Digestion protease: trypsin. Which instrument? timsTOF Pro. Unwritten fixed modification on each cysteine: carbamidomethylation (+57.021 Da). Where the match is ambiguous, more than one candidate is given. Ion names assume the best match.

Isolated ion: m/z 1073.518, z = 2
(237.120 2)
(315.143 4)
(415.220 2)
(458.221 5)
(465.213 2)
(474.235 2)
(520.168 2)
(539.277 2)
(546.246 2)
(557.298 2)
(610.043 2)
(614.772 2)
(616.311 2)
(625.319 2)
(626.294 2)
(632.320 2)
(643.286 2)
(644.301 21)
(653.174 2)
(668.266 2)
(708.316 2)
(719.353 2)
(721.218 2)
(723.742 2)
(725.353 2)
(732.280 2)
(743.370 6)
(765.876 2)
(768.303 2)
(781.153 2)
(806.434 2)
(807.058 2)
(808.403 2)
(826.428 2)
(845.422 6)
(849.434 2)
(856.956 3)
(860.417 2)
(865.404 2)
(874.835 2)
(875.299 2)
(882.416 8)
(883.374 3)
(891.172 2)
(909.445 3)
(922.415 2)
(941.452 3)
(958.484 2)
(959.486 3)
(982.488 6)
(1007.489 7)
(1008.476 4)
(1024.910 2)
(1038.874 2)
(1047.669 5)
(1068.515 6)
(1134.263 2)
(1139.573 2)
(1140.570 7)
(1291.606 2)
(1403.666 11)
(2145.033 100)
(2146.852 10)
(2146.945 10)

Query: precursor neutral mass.
Mass (neutral) 2145.021 Da, computed as (m/z − 1.00728) × 2.

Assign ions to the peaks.
632.32 -> y5; 719.35 -> y6; 882.42 -> y7; 1068.52 -> y9; 1403.67 -> y12; 958.48 -> y16^2+; 458.22 -> b4; 644.30 -> b5; 743.37 -> b6; 1007.49 -> b8; 626.29 -> b5-H2O; 725.35 -> b6-H2O

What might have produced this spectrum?
TEVQWVTYASVYSQDELK (99%)

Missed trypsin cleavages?
None.

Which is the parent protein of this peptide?
EGF-like domain-containing protein (LOC106606371, A0A1S3S0Q1, Salmo salar), residues 125 to 142.

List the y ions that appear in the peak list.
y5, y6, y7, y9, y12 and y16.